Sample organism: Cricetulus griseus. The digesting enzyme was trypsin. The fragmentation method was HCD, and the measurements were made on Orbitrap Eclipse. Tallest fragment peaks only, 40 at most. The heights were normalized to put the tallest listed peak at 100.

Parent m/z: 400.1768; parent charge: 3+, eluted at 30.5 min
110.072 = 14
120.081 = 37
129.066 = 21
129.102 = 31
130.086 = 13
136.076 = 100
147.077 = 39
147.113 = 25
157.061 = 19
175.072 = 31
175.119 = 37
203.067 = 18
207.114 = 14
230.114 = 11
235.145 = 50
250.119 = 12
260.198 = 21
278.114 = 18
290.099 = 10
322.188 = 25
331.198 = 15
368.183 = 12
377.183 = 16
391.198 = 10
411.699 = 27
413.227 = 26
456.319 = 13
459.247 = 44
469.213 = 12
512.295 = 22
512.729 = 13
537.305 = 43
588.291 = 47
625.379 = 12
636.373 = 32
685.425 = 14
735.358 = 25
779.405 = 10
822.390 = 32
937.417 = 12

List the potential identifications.
SSSDSFEHFR
Match probability: 99%
Other candidates: -

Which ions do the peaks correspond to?
imm. H	110.072
imm. F	120.081
a2	147.077
b2-H2O	157.061
b2	175.072
y1	175.119
SD internal	203.067
SSD internal	290.099
y2	322.188
y5++	368.183
y6++	411.699
y3	459.247
y7++	469.213
y8++	512.729
y4	588.291
y5	735.358
y6	822.390
y7	937.417